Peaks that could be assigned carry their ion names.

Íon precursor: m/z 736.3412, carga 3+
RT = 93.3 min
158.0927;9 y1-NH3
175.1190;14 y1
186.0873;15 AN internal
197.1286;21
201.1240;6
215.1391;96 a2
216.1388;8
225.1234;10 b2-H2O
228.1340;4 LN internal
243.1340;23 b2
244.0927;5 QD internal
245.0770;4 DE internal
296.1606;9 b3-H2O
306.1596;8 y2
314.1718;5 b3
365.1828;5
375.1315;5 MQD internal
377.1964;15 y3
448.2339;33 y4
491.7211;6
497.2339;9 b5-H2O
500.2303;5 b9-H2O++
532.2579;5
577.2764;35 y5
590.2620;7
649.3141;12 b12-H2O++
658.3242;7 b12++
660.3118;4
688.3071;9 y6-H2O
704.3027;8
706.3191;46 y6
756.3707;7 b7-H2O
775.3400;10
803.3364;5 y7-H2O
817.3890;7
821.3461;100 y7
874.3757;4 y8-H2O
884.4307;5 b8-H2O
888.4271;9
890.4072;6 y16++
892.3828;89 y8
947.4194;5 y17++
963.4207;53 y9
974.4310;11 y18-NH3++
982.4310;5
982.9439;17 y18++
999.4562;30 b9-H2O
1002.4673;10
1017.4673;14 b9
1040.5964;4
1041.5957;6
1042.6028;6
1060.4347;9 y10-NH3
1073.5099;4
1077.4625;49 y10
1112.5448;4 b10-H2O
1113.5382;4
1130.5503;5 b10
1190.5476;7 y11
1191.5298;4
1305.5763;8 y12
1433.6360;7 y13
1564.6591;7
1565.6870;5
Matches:
#1 EIANSKMQDLNAADEEAAMR	0.99
Modified residues: none; Precursor mass error: +1.1 ppm; Protein's organism: Staphylococcus aureus; Observed mass: 2206.002 Da

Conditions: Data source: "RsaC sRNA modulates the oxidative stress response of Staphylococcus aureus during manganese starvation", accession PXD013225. Sample: Staphylococcus aureus. Sample conditions: material: cytoplasmic proteins; method: label-free nanoLC-MS/MS. The enzyme used for digestion was trypsin.